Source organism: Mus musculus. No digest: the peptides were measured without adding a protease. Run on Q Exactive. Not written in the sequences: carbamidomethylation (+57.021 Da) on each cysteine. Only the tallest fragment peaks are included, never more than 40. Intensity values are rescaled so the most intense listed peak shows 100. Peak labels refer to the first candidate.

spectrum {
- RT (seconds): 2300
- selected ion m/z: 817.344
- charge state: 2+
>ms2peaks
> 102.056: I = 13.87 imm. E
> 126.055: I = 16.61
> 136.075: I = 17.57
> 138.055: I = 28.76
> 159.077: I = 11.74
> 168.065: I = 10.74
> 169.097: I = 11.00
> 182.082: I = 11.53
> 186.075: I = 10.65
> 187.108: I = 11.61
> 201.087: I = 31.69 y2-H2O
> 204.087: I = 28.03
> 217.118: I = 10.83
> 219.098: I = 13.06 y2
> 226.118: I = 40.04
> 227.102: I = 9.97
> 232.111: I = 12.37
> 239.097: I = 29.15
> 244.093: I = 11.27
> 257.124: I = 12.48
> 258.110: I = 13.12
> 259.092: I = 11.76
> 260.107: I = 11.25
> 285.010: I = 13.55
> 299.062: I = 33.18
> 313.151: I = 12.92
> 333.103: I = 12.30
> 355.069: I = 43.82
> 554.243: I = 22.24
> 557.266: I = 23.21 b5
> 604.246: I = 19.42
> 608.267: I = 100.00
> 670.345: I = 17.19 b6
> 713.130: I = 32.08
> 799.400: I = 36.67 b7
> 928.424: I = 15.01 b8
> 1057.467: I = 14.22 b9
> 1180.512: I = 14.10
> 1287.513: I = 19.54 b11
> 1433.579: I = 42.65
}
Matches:
- GIRDDIEEEDDQEA: 0.99
Modifications: none; Molecular formula: C64H100N18O32; Calculated monoisotopic mass: 1632.6751 Da; Share of listed intensity explained: 22%; Bond coverage: 7 of 13; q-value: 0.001; Stretches of unproven order: G1-D5, E13-A14